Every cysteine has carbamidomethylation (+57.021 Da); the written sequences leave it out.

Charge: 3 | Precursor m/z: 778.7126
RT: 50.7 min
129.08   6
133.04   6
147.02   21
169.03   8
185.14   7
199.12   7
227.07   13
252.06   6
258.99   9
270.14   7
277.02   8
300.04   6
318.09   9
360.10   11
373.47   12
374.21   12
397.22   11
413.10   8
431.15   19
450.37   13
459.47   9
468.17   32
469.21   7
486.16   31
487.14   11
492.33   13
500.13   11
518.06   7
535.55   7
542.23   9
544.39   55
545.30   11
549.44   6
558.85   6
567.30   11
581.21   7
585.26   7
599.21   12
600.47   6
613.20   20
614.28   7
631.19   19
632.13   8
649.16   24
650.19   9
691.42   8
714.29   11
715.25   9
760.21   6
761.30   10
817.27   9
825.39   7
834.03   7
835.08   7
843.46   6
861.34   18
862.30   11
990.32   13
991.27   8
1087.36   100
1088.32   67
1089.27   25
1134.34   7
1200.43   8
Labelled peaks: y_9 (1087.36), y_9 13C (1088.32), y_9^2+ (544.39), y_4 (468.17), b_6 (649.16), y_1 (147.02), b_6-H2O (631.19), y_7^2+ or b_4-H2O (431.15), y_7 (861.34), y_8 (990.32), b_3-H2O (360.10), y_3 (397.22), y_7 13C (862.30), y_6 (714.29), y_5 (567.30), b_6 13C (650.19), b_2-H2O (258.99), b_8 (817.27), y_10 (1200.43), y_8 13C (991.27), b_6-H2O 13C (632.13), b_2 (277.02), y_4 13C (469.21), b_11 (1134.34), y_3^2+ (199.12), b_5-H2O (518.06), b_11-H2O^2+ (558.85), y_1-H2O (129.08)
Likeliest peptide: EM[+15.9949]TASLPATTDLPEFFVASYK - 0.99
Chemical formula: C106H160N22O35S | Monoisotopic mass: 2333.1137 Da | Precursor error: +1.0 ppm | Explained intensity: 59% | Bond coverage: 12 of 20 | Source protein: Tubulointerstitial nephritis antigen (TINAG, Q9UJW2) | Specificity: one end was not made by the enzyme | Order not fixed by the main ion series: E1-M2, T3-L6, P7-A8, T9-D11, S19-Y20

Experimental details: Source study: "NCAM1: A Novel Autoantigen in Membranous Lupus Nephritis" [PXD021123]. The origin of the sample is Homo sapiens. Sample conditions: material: frozen kidney biopsy tissue; extract: IgG co-immunoprecipitation (protein G beads). Digest: trypsin. These are HCD spectra acquired on Orbitrap Fusion Lumos. Fragment tolerance: 0.5 m/z.